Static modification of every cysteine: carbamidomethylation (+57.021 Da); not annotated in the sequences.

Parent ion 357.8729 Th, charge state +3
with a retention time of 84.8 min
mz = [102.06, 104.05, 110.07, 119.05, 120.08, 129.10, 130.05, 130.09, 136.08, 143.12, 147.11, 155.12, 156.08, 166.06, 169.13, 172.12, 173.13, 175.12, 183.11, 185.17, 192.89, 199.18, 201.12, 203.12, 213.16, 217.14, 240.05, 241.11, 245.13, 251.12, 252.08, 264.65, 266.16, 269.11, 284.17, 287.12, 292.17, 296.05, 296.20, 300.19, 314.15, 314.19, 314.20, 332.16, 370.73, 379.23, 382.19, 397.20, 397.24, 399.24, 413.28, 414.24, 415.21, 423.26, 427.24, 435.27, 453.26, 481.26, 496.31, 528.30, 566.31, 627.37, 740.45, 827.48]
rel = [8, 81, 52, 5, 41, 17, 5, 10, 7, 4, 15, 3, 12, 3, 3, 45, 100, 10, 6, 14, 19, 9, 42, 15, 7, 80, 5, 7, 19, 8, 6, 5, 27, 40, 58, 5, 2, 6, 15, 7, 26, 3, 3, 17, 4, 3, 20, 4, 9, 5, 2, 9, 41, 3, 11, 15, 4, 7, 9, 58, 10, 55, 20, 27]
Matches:
- MLSLVLMHK | 0.99
Modified residues: none
Chemical formula: C48H86N12O11S2
Calculated mass: 1070.5980 Da
Precursor mass error: -1.1 ppm
Intensity explained: 77%
Backbone bonds with an ion: 7 of 8
Source protein: Serine/threonine-protein kinase mTOR (MTOR, P42345)
Location: 542-550
Neutral mass: 1070.597 Da
Fragment matches:
ion	m/z
y1	147.11
y2	284.17
y3	415.21
y4	528.30
y4++	264.65
y5	627.37
y5++	314.19
y6	740.45
y6++	370.73
y7	827.48
y7++	414.24
b2	245.13
b3	332.16
y1-H2O	129.10
y1-NH3	130.09
y2-H2O	266.16
y3-H2O	397.20
b3-H2O	314.15
b4-H2O	427.24
a2	217.14
LS-CO internal	173.13
LS-H2O internal	183.11
LV-CO internal	185.17
LS internal	201.12
LV internal	213.16
MH-CO internal	241.11
MH internal	269.11
LSL-H2O internal	296.20
SLV internal	300.19
LSL internal	314.20
LMH internal	382.19
LSLV internal	413.28
VLMH internal	481.26
immonium M	104.05
immonium H	110.07

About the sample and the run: Organism(s): Homo sapiens. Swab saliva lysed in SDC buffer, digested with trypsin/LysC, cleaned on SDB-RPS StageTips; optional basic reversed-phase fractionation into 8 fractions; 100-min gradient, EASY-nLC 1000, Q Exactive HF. Sample conditions: material: saliva; clinical group: healthy; fraction: 8. The proteins were cleaved with trypsin. The method of fragmentation was HCD.